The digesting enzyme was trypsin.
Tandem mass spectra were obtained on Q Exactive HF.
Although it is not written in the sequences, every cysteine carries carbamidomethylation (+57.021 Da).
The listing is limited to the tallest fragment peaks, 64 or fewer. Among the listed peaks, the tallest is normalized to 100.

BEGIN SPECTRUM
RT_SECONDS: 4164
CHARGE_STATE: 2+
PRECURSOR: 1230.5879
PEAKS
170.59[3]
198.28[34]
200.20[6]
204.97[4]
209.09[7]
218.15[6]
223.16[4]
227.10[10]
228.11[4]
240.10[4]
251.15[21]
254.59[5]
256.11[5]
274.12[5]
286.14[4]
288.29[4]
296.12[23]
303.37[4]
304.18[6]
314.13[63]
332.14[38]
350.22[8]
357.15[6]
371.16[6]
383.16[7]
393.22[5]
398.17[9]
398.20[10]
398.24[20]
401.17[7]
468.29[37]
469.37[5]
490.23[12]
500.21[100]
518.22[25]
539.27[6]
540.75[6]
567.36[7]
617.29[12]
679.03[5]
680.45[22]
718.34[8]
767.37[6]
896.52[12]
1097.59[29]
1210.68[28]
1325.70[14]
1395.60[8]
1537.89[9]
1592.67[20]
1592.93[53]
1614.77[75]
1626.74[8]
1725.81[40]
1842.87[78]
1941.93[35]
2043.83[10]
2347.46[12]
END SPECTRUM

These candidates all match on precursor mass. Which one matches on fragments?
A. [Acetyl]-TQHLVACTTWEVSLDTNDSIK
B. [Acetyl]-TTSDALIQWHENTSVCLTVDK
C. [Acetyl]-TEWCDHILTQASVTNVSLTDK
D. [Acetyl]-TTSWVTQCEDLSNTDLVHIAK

Select D ([Acetyl]-TTSWVTQCEDLSNTDLVHIAK).

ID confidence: 99%
Marked peaks: 218.15 -> y2, 468.29 -> y4, 567.36 -> y5, 680.45 -> y6, 896.52 -> y8, 1097.59 -> y10, 1210.68 -> y11, 1325.70 -> y12, 1614.77 -> y14, 332.14 -> b3, 518.22 -> b4, 617.29 -> b5, 718.34 -> b6, 1725.81 -> y15-NH3, 227.10 -> b2-H2O, 314.13 -> b3-H2O, 500.21 -> b4-H2O, 490.23 -> a4, 223.16 -> internal-HI-CO, 251.15 -> internal-HI, 256.11 -> internal-SW-H2O, 274.12 -> internal-SW, 350.22 -> internal-LVH